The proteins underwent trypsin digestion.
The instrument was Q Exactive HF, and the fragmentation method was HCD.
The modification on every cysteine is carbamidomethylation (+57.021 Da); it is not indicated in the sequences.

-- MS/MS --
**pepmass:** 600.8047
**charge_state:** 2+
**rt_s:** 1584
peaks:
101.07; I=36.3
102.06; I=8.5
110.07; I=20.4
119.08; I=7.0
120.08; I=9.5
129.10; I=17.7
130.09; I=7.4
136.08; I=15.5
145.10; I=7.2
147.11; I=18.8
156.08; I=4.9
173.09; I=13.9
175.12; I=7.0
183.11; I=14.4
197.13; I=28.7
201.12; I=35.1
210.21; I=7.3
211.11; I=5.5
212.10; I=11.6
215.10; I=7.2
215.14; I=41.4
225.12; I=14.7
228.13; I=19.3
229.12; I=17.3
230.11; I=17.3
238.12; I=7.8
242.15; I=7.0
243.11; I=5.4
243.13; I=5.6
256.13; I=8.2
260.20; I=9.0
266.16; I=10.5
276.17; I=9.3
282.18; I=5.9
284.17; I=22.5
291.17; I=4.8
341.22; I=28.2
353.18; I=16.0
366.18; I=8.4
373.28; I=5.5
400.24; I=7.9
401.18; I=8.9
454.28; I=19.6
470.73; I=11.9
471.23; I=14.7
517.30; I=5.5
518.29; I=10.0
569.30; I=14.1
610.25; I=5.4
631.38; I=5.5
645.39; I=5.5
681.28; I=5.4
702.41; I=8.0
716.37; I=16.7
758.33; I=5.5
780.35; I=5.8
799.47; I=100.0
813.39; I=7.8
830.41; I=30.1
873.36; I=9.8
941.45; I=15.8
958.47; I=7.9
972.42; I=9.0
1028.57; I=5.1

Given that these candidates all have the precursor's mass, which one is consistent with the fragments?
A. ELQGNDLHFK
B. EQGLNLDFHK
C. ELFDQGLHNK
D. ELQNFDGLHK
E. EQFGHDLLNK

Answer: D
Matching the b and y ions to the spectrum gives 4 for A, 2 for B, 4 for C, 8 for D and 2 for E.

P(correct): 99%
Fragment ions: Imm-Q at 101.07, a1+ at 102.06, Imm-H at 110.07, Imm-F at 120.08, y1-H2O+ at 129.10, y1-NH3+ at 130.09, y1+ at 147.11, a2+ at 215.14, b2-H2O+ at 225.12, b2+ at 243.13, y2-H2O+ at 266.16, y2+ at 284.17, b3-H2O+ at 353.18, y4+ at 454.28, y8-H2O++ at 470.73, y8-NH3++ at 471.23, y5+ at 569.30, y6+ at 716.37, y7-NH3+ at 813.39, y7+ at 830.41, y8-NH3+ at 941.45, y8+ at 958.47